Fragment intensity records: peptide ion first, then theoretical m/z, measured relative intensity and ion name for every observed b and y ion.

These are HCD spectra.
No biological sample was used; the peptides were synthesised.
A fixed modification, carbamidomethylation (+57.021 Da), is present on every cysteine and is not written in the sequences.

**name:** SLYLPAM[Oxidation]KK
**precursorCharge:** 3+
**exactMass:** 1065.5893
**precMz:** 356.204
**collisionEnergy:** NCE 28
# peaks
147.113; 14 "y1",
201.123; 13 "b2",
275.208; 4 "y2",
295.670; 43 "y5++",
352.212; 6 "y6++",
364.187; 2 "b3",
422.243; 7 "y3",
433.744; 2 "y7++",
493.280; 10 "y4",
590.333; 100 "y5",
703.417; 6 "y6"

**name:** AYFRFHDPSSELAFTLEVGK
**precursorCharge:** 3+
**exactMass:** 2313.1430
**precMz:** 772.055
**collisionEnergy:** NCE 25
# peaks
147.113; 47 "y1",
204.134; 28 "y2",
235.108; 19 "b2",
469.219; 89 "b7++",
561.262; 27 "b9++",
604.778; 34 "b10++",
646.377; 16 "y6",
669.299; 71 "b11++",
685.346; 15 "b5",
689.367; 60 "y13++",
725.841; 100 "b12++",
761.360; 96 "b13++",
793.445; 76 "y7",
822.405; 24 "b6",
834.894; 19 "b14++",
864.483; 76 "y8",
937.432; 67 "b7",
977.567; 39 "y9",
1006.481; 36 "b17++",
1106.609; 20 "y10",
1193.641; 21 "y11",
1377.726; 22 "y13"

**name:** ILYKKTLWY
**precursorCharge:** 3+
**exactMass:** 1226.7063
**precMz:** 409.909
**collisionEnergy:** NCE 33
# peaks
182.081; 100 "y1",
227.175; 14 "b2",
368.160; 13 "y2",
419.745; 5 "y6++",
501.276; 12 "y7++",
557.818; 10 "y8++",
710.387; 16 "y5",
747.476; 12 "b6",
838.482; 25 "y6",
1001.545; 5 "y7"

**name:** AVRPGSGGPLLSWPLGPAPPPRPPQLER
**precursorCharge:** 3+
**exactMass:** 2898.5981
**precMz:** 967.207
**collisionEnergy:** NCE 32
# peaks
171.113; 12 "b2",
175.119; 94 "y1",
327.214; 74 "b3",
446.754; 4 "b10++",
546.812; 10 "b12++",
593.838; 52 "y10++",
625.342; 5 "b7",
677.883; 19 "y12++",
682.363; 11 "b8",
706.394; 16 "y13++",
739.410; 36 "y6",
811.462; 42 "y15++",
892.500; 16 "b10",
904.502; 12 "y16++",
948.018; 25 "y17++",
1004.560; 7 "y18++",
1081.105; 16 "b22++",
1092.616; 30 "b12",
1166.650; 10 "y22++",
1186.669; 7 "y10",
1278.695; 42 "b13",
1287.203; 100 "y25++",
1363.250; 40 "b27++",
1488.832; 7 "b15"

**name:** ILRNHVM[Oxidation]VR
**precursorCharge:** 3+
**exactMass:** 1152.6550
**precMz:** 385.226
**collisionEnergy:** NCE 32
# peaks
175.119; 51 "y1",
211.115; 1 "y3++",
227.175; 3 "b2",
260.649; 5 "y4++",
274.187; 27 "y2",
317.693; 59 "b5++",
329.179; 8 "y5++",
367.227; 13 "b6++",
383.277; 13 "b3",
386.200; 4 "y6++",
421.223; 45 "y3",
440.745; 5 "b7++",
464.251; 15 "y7++",
490.279; 2 "b8++",
497.319; 26 "b4",
520.291; 22 "y4",
520.793; 59 "y8++",
634.378; 100 "b5",
657.350; 3 "y5",
733.447; 3 "b6",
771.393; 4 "y6"

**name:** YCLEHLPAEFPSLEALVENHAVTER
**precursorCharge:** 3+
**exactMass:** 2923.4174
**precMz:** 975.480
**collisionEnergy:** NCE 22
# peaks
175.119; 7 "y1",
324.101; 5 "b2",
405.209; 9 "y3",
413.712; 3 "y7++",
478.233; 4 "y8++",
504.278; 4 "y4",
527.767; 6 "y9++",
566.228; 6 "b4",
575.315; 4 "y5",
584.309; 5 "y10++",
619.828; 4 "y11++",
703.287; 15 "b5",
712.374; 7 "y6",
816.371; 74 "b6",
826.417; 9 "y7",
832.934; 11 "y15++",
843.895; 7 "b14++",
879.414; 13 "b15++",
906.468; 11 "y16++",
935.956; 10 "b16++",
955.459; 21 "y8",
985.490; 10 "b17++",
1054.528; 13 "y9",
1055.034; 100 "y19++",
1111.576; 16 "y20++",
1113.503; 5 "b9",
1167.612; 6 "y10",
1180.106; 9 "y21++",
1211.081; 4 "b21++",
1238.649; 4 "y11",
1260.572; 10 "b10"

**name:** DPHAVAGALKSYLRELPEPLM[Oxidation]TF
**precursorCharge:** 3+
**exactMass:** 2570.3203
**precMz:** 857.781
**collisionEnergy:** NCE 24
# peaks
166.086; 64 "y1",
267.134; 49 "y2",
414.169; 43 "y3",
624.306; 63 "y5",
850.401; 44 "y7",
861.470; 72 "b16++",
974.518; 100 "b18++",
1079.586; 59 "b20++",
1111.598; 35 "y20++",
1153.104; 60 "b21++"

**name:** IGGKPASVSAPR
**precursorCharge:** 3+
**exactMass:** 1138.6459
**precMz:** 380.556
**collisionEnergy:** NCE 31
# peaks
136.589; 1 "y2++",
171.113; 5 "b2",
175.119; 7 "y1",
215.624; 1 "y4++",
272.172; 19 "y2",
343.209; 8 "y3",
392.719; 18 "y8++",
430.241; 57 "y4",
456.767; 4 "y9++",
513.788; 18 "y11++",
529.309; 10 "y5",
611.351; 11 "b7",
616.341; 16 "y6",
687.378; 11 "y7",
784.431; 100 "y8"

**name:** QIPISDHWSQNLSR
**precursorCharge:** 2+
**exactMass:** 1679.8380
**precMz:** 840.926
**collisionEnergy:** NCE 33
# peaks
175.119; 6 "y1",
242.150; 9 "b2",
262.151; 4 "y2",
339.203; 2 "b3",
375.235; 1 "y3",
489.278; 4 "y4",
514.257; 11 "y8++",
571.771; 2 "y9++",
615.286; 15 "y10++",
617.337; 5 "y5",
671.829; 5 "y11++",
704.369; 24 "y6",
720.355; 100 "y12++",
776.897; 3 "y13++",
890.448; 25 "y7",
1027.507; 25 "y8",
1142.534; 7 "y9",
1229.566; 20 "y10",
1342.650; 4 "y11",
1439.703; 44 "y12"

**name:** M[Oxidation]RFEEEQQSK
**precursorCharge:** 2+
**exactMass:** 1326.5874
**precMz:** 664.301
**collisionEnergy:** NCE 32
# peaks
147.113; 49 "y1",
234.145; 100 "y2",
304.144; 9 "b2",
355.152; 3 "b5++",
362.203; 23 "y3",
419.674; 22 "b6++",
483.703; 21 "b7++",
490.262; 17 "y4",
547.732; 8 "b8++",
580.255; 21 "b4",
590.783; 5 "y9++",
619.305; 64 "y5",
709.297; 39 "b5",
748.347; 9 "y6",
838.340; 57 "b6",
877.390; 6 "y7",
966.399; 55 "b7",
1024.458; 17 "y8",
1094.457; 36 "b8",
1181.489; 16 "b9"

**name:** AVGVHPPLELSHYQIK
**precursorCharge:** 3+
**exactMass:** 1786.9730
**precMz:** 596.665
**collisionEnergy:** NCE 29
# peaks
147.113; 17 "y1",
171.113; 16 "b2",
228.134; 18 "b3",
260.197; 8 "y2",
327.203; 5 "b4",
344.692; 7 "y5++",
388.208; 7 "y6++",
388.255; 3 "y3",
444.751; 6 "y7++",
464.262; 18 "b5",
509.272; 1 "y8++",
551.319; 13 "y4",
561.314; 6 "b6",
614.340; 7 "y10++",
619.338; 5 "b12++",
662.867; 100 "y11++",
688.378; 9 "y5",
700.870; 3 "b13++",
731.396; 28 "y12++",
764.899; 11 "b14++",
771.451; 4 "b8",
775.410; 16 "y6",
809.441; 37 "y14++",
821.441; 4 "b15++",
858.975; 4 "y15++",
888.494; 6 "y7",
900.494; 15 "b9",
1013.578; 3 "b10",
1017.536; 4 "y8",
1100.610; 3 "b11",
1227.673; 4 "y10",
1324.726; 10 "y11"